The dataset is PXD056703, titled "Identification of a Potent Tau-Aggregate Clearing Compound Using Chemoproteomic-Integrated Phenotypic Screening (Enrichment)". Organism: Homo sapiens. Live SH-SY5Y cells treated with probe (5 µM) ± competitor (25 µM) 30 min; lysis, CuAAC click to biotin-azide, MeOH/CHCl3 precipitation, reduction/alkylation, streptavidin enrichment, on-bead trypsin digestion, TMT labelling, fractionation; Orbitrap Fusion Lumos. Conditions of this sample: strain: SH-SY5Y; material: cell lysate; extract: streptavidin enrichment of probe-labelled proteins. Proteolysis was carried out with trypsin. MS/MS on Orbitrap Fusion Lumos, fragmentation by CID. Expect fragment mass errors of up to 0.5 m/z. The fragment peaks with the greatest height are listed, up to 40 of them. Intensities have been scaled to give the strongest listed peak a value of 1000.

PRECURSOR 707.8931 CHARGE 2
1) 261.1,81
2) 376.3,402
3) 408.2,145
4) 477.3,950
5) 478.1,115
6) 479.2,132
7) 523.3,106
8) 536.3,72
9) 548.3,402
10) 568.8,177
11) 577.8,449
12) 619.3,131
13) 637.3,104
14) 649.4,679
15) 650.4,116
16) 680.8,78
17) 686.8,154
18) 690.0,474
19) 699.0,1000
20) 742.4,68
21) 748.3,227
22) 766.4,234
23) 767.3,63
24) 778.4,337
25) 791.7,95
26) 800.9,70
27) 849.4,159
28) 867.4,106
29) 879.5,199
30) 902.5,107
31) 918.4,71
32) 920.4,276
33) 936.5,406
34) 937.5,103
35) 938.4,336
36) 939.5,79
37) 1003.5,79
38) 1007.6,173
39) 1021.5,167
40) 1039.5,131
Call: IFFAGTETATK[TMT6plex]
Match confidence: very strong
Competing matches: none
Chemical formula: C63[13C]4H104N13[15N]O19 | Organism: Homo sapiens | Observed mass: 1413.772 Da | Order taken from the database: I1-F2
Annotated peaks:
mz,ion
261.1,b2
376.3,y1
408.2,b3
477.3,y2
478.1,y2 M+1
479.2,b4
536.3,b5
548.3,y3
568.8,y9-H2O²⁺
577.8,y9²⁺
619.3,b6-H2O
637.3,b6
649.4,y4
650.4,y4 M+1
699.0,precursor-H2O²⁺
748.3,b7-H2O
766.4,b7
767.3,b7 M+1
778.4,y5
849.4,b8-H2O
867.4,b8
879.5,y6
918.4,y7-H2O
920.4,b9-H2O
936.5,y7
937.5,y7 M+1
938.4,b9
939.5,b9 M+1
1007.6,y8
1021.5,b10-H2O
1039.5,b10